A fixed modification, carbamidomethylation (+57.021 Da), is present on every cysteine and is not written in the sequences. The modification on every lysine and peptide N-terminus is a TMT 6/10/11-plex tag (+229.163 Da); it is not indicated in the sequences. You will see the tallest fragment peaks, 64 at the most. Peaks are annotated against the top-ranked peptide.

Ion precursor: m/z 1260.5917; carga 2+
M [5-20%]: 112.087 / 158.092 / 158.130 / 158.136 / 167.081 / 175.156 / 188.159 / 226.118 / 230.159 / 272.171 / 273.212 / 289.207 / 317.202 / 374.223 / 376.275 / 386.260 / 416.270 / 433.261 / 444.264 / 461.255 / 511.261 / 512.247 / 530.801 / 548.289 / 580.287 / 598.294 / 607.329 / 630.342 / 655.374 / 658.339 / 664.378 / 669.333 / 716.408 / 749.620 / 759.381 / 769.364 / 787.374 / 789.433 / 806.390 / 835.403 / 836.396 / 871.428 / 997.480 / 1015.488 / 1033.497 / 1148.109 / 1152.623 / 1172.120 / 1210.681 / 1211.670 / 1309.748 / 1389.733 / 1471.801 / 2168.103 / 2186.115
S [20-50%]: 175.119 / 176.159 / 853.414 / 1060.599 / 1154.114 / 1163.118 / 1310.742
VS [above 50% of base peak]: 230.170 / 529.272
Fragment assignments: imm(R-NH3) (112.087), y1-NH3 (158.092), y1 (175.119), int PQ (226.118), tag ion (230.170), a1 (289.207), b1 (317.202), b2 (374.223), a3 (433.261), b3 (461.255), y4-H2O (511.261), y4-NH3 (512.247), y4 (529.272), y5-H3PO4 (598.294), y10-H3PO4++ (655.374), b5-H3PO4 (658.339), y6-H3PO4 (669.333), b6-H3PO4 (787.374), y8-H3PO4 (853.414), b8-H3PO4 (1015.488), y9-H3PO4 (1210.681), y10-H3PO4 (1309.748), y10-H3PO4 13C (1310.742), b10-H3PO4 (1471.801)
Proposed peptide: SGSS[Phospho]QELDVKPSAS[Phospho]PQER
Certainty: good, 95%
Mods: phosphorylation on S4 and phosphorylation on S14
Calculated mass: 2519.1712 Da
Error: -0.9 ppm
Bonds covered: 5 of 17
Protein match: Serine/arginine repetitive matrix protein 2 (SRRM2, Q9UQ35)
Order taken from the database: S4-S14, P15-E17

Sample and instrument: This one is from Homo sapiens. The sample: strain: KKU-100; material: biliary tract cancer cells; extract: IMAC phosphopeptide enrichment. Protease: trypsin. Tandem mass spectra were obtained on Q Exactive.